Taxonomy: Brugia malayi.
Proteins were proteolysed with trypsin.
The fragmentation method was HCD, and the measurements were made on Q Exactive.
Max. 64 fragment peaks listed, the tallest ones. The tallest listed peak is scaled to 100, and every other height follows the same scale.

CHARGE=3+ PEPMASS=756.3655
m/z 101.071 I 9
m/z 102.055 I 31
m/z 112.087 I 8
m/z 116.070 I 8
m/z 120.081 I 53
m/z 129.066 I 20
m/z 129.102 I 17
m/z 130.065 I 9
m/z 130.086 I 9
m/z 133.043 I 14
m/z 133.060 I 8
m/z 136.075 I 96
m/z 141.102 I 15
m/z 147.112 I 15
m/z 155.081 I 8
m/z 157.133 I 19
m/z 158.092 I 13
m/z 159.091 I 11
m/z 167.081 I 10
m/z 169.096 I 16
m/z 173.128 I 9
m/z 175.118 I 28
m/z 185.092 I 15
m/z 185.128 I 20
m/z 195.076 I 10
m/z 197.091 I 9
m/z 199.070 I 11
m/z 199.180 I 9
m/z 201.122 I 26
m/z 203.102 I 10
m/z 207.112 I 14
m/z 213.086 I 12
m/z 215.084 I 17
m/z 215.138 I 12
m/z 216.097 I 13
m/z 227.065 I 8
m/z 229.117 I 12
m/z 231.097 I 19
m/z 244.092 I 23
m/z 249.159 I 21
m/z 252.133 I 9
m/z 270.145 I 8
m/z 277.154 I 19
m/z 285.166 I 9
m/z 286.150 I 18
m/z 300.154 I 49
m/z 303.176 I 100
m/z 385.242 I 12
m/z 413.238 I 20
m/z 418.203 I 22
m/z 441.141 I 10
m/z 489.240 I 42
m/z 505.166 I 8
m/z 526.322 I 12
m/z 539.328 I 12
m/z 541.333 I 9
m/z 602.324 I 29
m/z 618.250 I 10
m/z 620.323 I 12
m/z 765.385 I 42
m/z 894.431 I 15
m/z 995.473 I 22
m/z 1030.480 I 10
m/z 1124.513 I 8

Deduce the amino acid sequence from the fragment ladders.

The precursor at m/z 756.3655 with charge 3+ has a neutral mass of 2266.075 Da.

y ladder from the C-terminus, baseline water + proton = 19.018:
y1 175.118: +156.100 = R
y2 303.176: +128.058 = Q
y3 418.203: +115.027 = D
y4 489.240: +71.037 = A
y5 602.324: +113.084 = L/I
y6 765.385: +163.061 = Y
y7 894.431: +129.046 = E
y8 995.473: +101.042 = T
y9 1124.513: +129.040 = E
Remaining mass between the last y ion and MH+: 1142.57 = an unresolved gap

We read the b series from the N-terminus, starting from a proton (1.007):
b2 185.128: +184.121 = a gap, perhaps A + L/I
b3 300.154: +115.026 = D
b4 413.238: +113.084 = L/I
b5 526.322: +113.084 = L/I
b 1030.480: +504.158 = an unresolved gap

Across the two ladders, b 1030.480 to the complement of y 1124.513: 113.10 = L/I

What the steps support is <gap 184.121>DLL<gap 504.158>LETEYLADQR; they leave the rest open. Read L as L or I.

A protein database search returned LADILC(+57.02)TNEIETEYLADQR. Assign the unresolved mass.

Gap 184.121 -> LA (184.121)
Gap 504.158 -> C(+57.02)TNE (504.164)
Peptide mass: 2266.079 Da (calculated).

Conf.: near certain
Explained peaks:
101.071	Imm-Q
102.055	Imm-E
112.087	Imm-R-NH3
133.043	Imm-C(cam)
136.075	Imm-Y
157.133	a2
158.092	y1-NH3
175.118	y1
185.128	b2
201.122	internal DI-CO
203.102	internal ET-CO
213.086	internal ET-H2O
216.097	internal TN
229.117	internal DI
231.097	internal ET
244.092	internal NE
249.159	internal YL-CO
277.154	internal YL
285.166	y2-H2O
286.150	y2-NH3
300.154	b3
303.176	y2
385.242	a4
413.238	b4
418.203	y3
489.240	y4
505.166	internal C(+57.02)TNE
526.322	b5
602.324	y5
765.385	y6
894.431	y7
995.473	y8
1030.480	b9
1124.513	y9